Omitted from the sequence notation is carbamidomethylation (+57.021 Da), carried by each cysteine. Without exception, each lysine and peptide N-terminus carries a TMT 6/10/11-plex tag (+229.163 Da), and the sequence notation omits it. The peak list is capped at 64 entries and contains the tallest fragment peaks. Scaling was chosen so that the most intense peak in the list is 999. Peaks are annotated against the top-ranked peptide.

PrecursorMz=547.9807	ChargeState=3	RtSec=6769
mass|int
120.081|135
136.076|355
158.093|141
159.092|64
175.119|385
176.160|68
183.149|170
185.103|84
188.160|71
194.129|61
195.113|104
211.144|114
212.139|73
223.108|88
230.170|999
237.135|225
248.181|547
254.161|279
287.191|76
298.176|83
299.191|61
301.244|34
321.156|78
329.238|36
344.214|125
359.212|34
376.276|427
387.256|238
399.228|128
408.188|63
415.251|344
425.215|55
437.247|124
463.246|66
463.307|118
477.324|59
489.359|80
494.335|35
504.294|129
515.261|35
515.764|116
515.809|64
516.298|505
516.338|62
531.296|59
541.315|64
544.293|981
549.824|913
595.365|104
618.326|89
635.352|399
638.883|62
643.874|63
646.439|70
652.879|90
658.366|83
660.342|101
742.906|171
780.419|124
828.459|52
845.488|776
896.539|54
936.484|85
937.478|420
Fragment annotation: [(175.119, "y1"), (425.215, "y3"), (635.352, "y5"), (845.488, "y7"), (549.824, "y9++"), (287.191, "b1"), (344.214, "b2"), (415.251, "b3"), (544.293, "b4"), (399.228, "b6++"), (504.294, "b8++"), (652.879, "b11++"), (158.093, "y1-NH3"), (321.156, "y2-NH3"), (408.188, "y3-NH3"), (618.326, "y5-NH3"), (828.459, "y7-NH3"), (541.315, "y9-NH3++"), (780.419, "b6-NH3"), (643.874, "b11-H2O++"), (387.256, "a3"), (516.298, "a4"), (183.149, "internal PL-CO"), (211.144, "internal PL"), (254.161, "internal PR"), (298.176, "internal PLS"), (136.076, "immonium Y"), (230.170, "intact tag")]
Top candidate: GGAEPRPLPLSYR (high)
PTMs: only the fixed ones | Chemical formula: C71[13C]4H121N20[15N]O20 | Error: +0.1 ppm | Matched intensity: 66% | Source protein: sn-1-specific diacylglycerol lipase ABHD11 (ABHD11, Q8NFV4) | Taxon: Homo sapiens | Neutral mass: 1640.920 Da

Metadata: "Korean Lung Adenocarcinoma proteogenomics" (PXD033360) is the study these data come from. The sample material stems from Homo sapiens. Conditions of this sample: material: lung tissue; clinical group: never-smoker lung adenocarcinoma without EGFR or ALK alteration; extract: tryptic peptides, high-pH reversed-phase fraction, global proteome; fraction: 20. Digestion: trypsin. Precursors were fragmented using HCD; instrument: Q Exactive.